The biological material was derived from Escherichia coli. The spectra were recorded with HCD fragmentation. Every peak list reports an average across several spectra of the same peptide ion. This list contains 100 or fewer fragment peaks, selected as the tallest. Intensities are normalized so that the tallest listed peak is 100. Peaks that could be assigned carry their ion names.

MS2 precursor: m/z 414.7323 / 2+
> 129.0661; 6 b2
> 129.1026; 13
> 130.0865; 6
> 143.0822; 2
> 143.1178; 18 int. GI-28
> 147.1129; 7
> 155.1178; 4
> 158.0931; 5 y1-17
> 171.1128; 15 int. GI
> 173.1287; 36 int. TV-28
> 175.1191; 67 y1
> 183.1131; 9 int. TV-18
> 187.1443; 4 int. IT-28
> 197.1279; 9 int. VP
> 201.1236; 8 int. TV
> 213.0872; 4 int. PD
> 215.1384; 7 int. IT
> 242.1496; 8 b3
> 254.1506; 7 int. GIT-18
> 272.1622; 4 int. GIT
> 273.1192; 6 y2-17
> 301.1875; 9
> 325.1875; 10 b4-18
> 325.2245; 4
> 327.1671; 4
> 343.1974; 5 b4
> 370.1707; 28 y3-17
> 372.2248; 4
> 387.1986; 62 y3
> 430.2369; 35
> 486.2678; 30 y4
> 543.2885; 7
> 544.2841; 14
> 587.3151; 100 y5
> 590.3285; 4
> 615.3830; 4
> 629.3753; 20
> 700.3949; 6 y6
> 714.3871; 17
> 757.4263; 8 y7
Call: AGITVPDR (prob. 0.99)
PTMs: none | Chemical formula: C35H61N11O12 | Cleavages seen: 6 of 7 | From protein: NADH-quinone oxidoreductase subunit C/D (nuoC, P33599) | Location: 291-298 | Order not shown by the fragments: P6-D7